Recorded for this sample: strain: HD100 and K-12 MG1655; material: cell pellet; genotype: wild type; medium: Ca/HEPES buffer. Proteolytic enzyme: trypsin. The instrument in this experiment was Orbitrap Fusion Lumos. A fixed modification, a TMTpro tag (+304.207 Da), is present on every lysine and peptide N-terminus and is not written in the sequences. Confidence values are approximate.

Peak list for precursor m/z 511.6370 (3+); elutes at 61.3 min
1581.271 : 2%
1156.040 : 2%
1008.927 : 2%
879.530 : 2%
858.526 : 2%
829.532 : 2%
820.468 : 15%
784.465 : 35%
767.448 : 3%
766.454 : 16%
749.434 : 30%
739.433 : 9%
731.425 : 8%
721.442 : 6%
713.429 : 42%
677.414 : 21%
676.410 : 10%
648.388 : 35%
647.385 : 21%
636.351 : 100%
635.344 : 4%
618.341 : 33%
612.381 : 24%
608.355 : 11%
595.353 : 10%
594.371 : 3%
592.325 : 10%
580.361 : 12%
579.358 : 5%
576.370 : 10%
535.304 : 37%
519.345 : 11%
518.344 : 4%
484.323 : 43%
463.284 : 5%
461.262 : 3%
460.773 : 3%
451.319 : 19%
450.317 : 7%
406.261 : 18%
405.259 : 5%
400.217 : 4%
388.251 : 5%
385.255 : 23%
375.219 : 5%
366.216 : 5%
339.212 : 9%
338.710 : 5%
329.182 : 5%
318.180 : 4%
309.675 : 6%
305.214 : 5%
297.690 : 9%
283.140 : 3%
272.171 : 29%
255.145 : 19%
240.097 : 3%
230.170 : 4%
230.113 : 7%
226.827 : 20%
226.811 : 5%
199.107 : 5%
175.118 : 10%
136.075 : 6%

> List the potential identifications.
  TETIATQVIPR - 0.99

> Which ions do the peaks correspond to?
175.118 [y1+], 230.113 [internal-TQ], 255.145 [y2-NH3+], 272.171 [y2+], 305.214 [whole tag], 329.182 [internal-TQV], 385.255 [y3+], 400.217 [internal-ATQV], 406.261 [b1+], 484.323 [y4+], 535.304 [b2+], 595.353 [y5-NH3+], 608.355 [a3+], 612.381 [y5+], 618.341 [b3-H2O+], 636.351 [b3+], 713.429 [y6+], 721.442 [a4+], 731.425 [b4-H2O+], 749.434 [b4+], 766.454 [y7-H2O+], 784.465 [y7+], 820.468 [b5+], 879.530 [y8-H2O+]

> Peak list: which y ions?
y1, y2, y3, y4, y5, y6 and y7.

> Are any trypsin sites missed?
No missed cleavages.